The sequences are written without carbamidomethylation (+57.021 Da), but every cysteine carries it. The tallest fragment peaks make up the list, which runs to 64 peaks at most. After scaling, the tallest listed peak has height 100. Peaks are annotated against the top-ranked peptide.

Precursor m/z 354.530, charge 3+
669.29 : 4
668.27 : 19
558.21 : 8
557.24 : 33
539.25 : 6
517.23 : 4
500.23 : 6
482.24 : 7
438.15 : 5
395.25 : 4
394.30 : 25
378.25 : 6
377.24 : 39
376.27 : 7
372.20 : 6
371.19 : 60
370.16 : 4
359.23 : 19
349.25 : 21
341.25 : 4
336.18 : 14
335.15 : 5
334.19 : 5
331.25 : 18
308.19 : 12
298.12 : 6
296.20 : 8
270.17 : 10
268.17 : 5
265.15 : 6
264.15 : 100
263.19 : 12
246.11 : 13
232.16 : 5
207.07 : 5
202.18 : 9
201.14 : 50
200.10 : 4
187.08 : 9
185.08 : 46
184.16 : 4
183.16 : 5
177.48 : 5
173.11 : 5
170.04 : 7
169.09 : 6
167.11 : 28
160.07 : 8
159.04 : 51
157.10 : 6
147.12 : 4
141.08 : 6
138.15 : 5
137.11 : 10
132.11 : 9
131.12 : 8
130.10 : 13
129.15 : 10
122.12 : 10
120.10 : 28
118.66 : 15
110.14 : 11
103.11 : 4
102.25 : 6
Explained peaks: 264.15 = b2, 371.19 = y2, 159.04 = imm W, 185.08 = y1, 377.24 = b3, 557.24 = y4, 167.11 = y1-H2O, 349.25 = a3, 668.27 = y5-NH3, 359.23 = b3-H2O, 246.11 = b2-H2O, 270.17 = y4-H2O++, 558.21 = y4 isotope, 482.24 = y3-H2O, 378.25 = b3 isotope, 372.20 = y2 isotope, 500.23 = y3, 669.29 = y5-NH3 isotope
Proposed peptide: R[Label:13C(6)15N(4)]PLQGEWR[Label:13C(6)15N(4)]
Assignment confidence: near certain
PTMs: a heavy SILAC label on R1 and a heavy SILAC label on R8
Molecular formula: C34[13C]12H72N8[15N]8O12
Monoisotopic mass: 1060.5681 Da
Explained intensity: 53%
From protein: RNA-binding protein 12B (RBM12B, Q8IXT5)
Position in protein: 685-692
Species: Homo sapiens
Measured neutral mass: 1060.568 Da
Stretches of unproven order: R1-P2

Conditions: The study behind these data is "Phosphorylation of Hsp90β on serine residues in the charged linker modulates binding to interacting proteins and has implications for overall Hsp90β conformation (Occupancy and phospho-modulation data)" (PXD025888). Sample origin: Homo sapiens. Acquisition was done on Orbitrap Fusion. Expect fragment mass errors of up to 0.5 m/z.